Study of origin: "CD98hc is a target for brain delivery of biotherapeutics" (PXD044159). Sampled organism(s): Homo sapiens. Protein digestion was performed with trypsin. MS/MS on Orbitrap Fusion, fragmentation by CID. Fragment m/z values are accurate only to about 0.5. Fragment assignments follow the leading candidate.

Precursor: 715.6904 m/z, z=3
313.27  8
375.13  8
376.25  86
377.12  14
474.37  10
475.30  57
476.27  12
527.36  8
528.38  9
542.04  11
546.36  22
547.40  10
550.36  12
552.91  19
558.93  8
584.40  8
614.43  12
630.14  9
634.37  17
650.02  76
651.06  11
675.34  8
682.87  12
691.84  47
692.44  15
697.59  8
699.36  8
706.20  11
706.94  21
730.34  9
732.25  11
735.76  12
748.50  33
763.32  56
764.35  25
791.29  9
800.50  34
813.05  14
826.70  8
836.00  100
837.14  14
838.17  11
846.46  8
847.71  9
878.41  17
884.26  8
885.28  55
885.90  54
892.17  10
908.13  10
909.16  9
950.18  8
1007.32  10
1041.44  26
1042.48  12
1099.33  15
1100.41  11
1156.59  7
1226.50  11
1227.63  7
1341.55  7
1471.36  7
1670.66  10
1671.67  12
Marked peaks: 376.25 y1, 475.30 y2, 546.36 y3, 675.34 y4, 552.91 y8++, 634.37 y9++, 691.84 y10++, 748.50 y11++, 813.05 y12++, 763.32 b6, 878.41 b7, 1041.44 b8, 1226.50 b10, 1341.55 b11, 735.76 b12++, 800.50 b13++, 1670.66 b14, 836.00 b14++, 885.28 b15++, 528.38 y3-H2O, 682.87 y10-H2O++, 791.29 b13-H2O++, 826.70 b14-H2O++, 377.12 y1 M+1, 476.27 y2 M+1, 547.40 y3 M+1, 764.35 b6 M+1, 1042.48 b8 M+1, 1227.63 b10 M+1, 1671.67 b14 M+1
Ranked matches: {"FYPLEIDYGQDEEAVK(+229.16)": "99%"}
Modifications: a TMT 6/10/11-plex tag on K16
Formula: C96[13C]4H146N19[15N]O32
Calculated monoisotopic mass: 2144.0517 Da
Error: -1.1 ppm
Matched intensity: 63%
From protein: Poly [ADP-ribose] polymerase 1 (PARP1, P09874)
Precursor neutral mass: 2144.049 Da